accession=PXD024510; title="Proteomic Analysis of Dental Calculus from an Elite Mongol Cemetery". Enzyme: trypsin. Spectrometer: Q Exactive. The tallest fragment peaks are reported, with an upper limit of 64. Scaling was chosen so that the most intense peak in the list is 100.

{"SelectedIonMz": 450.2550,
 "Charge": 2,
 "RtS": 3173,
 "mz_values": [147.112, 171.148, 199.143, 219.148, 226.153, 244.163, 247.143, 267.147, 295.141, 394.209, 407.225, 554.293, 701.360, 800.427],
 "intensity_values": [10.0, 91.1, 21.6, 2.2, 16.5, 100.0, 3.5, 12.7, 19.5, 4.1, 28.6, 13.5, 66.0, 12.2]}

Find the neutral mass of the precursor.
The calculation (m/z − 1.00728) × 2 returns 898.495 Da.

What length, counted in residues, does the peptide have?
Residue count: 7.

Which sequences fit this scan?
VVFFYPK - 0.99

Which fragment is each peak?
147.112 is y1, 244.163 is y2, 407.225 is y3, 554.293 is y4, 701.360 is y5, 800.427 is y6, 199.143 is b2, 226.153 is y2-H2O, 171.148 is a2, 219.148 is int(VF-CO), 247.143 is int(VF), 267.147 is int(FF-CO), 295.141 is int(FF), 394.209 is int(VFF)

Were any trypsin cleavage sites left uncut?
No missed sites.

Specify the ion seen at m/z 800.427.
Peak at m/z 800.427, assigned y6: the last 6 residues (VFFYPK), charge 1+.

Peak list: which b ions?
b2.

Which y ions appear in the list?
y1, y2, y3, y4, y5 and y6.